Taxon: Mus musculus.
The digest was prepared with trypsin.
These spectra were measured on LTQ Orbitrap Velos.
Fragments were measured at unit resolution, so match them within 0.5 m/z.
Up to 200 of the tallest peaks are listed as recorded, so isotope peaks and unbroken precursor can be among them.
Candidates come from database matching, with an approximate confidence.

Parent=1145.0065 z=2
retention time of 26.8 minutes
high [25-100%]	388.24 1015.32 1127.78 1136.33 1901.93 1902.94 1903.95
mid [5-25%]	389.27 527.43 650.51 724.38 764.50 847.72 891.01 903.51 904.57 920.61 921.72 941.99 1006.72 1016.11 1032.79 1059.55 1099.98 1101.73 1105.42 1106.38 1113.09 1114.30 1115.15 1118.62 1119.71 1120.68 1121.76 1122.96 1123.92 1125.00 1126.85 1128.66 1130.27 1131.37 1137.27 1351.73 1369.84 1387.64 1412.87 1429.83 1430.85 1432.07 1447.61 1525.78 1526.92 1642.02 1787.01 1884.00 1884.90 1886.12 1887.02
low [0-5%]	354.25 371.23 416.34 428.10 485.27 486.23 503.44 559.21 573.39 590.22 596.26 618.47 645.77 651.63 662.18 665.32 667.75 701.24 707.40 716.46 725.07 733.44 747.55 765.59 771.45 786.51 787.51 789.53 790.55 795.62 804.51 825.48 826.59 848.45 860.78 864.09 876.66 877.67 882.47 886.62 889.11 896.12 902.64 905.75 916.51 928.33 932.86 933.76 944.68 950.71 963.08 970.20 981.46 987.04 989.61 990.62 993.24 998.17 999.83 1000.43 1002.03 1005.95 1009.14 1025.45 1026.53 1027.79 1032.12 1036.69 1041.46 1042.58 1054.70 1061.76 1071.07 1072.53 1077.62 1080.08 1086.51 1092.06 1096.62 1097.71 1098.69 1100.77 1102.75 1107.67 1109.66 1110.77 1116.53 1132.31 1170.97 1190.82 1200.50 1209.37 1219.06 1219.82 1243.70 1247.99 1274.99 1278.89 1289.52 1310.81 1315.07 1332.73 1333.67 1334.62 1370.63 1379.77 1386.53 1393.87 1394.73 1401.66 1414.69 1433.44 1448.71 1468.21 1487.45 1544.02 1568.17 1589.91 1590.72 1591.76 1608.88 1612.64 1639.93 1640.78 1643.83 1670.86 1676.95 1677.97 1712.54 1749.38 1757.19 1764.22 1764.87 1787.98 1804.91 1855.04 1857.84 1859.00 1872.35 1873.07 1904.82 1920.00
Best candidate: MEFTSSC(+57.02)PNVSERNFDNVR
Confidence: firm
Calculated monoisotopic mass: 2287.9950 Da; Mass error: +1.5 ppm; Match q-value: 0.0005; Protein match: Beta-crystallin A1 (Cryba1, P02525); Taxon: Mus musculus; Measured neutral mass: 2287.998 Da
Fragment matches:
y3	388.24
y3 13C	389.27
y4	503.44
b5	596.26
y5	650.51
y5 13C	651.63
b6-H2O	665.32
y6	764.50
y6 13C	765.59
b7-H2O	825.48
y7-NH3	903.51
y7-NH3 13C	904.57
y7	920.61
y7 13C	921.72
y17++	1015.32
y9-H2O	1118.62
y9-NH3	1119.71
y9-NH3 13C	1120.68
precursor-H2O++	1136.33
y11-NH3	1332.73
b12-H2O	1351.73
y12-NH3	1429.83
y12-NH3 13C	1430.85
b13	1525.78
b13 13C	1526.92
b16-NH3	1884.90
b16	1901.93
b16 13C	1902.94